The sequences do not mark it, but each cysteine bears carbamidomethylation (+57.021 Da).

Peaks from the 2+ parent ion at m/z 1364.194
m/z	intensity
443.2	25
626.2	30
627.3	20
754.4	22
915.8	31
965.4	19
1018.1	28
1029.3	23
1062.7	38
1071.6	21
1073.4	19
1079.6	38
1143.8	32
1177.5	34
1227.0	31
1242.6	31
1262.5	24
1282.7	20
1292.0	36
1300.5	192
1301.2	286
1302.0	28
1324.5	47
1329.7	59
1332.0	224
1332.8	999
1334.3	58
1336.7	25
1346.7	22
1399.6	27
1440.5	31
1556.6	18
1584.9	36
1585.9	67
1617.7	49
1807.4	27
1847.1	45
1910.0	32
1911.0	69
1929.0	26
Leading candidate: LLIEM(ox)EQRLEQGQPIDDLM(ox)PAQK
Assignment confidence: strong
Matched intensity: 7%
Bonds covered: 4 of 22
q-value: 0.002
Source protein: Creatine kinase B-type (Ckb, P07335)
Species: Rattus norvegicus
Neutral mass: 2726.373 Da
Order not fixed by the main ion series: L1-L9, E10-Q13, P14-D16, D17-M19, P20-K23
What each peak is:
443.2 y4
1143.8 y10
1584.9 b13
1585.9 y14
1910.0 b16

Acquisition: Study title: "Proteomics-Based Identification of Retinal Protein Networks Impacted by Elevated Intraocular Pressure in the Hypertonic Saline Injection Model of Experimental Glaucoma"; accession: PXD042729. Organism of origin: Rattus norvegicus. Protease for the digest: trypsin. Tandem mass spectra were obtained on LTQ Orbitrap Velos. Fragment tolerance: 0.5 m/z.